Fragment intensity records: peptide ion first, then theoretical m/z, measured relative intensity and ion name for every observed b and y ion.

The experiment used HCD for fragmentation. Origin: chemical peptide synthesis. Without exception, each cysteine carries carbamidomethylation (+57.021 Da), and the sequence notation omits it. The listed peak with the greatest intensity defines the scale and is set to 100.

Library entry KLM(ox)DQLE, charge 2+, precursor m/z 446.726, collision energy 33
148.060 [100] y1
242.186 [5] b2
252.628 [2] b4++
261.145 [22] y2
316.657 [2] b5++
389.222 [20] b3
504.249 [22] b4
632.307 [46] b5
745.391 [11] b6

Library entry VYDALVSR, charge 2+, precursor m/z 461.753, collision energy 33
175.119 [6] y1
262.151 [6] y2
263.139 [10] b2
361.219 [13] y3
378.166 [9] b3
449.203 [1] b4
474.303 [15] y4
545.341 [36] y5
660.367 [100] y6
823.431 [31] y7

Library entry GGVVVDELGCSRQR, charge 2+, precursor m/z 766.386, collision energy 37
175.119 [23] y1
214.119 [90] b3
303.178 [10] y2
313.187 [40] b4
412.255 [4] b5
438.727 [25] y7++
503.248 [100] y8++
546.311 [4] y4
560.762 [6] y9++
610.296 [10] y10++
656.325 [4] b7
659.830 [12] y11++
709.364 [4] y12++
763.363 [8] y6
876.447 [6] y7
1005.489 [6] y8
1120.516 [10] y9
1219.585 [6] y10
1229.594 [4] b12
1357.653 [2] b13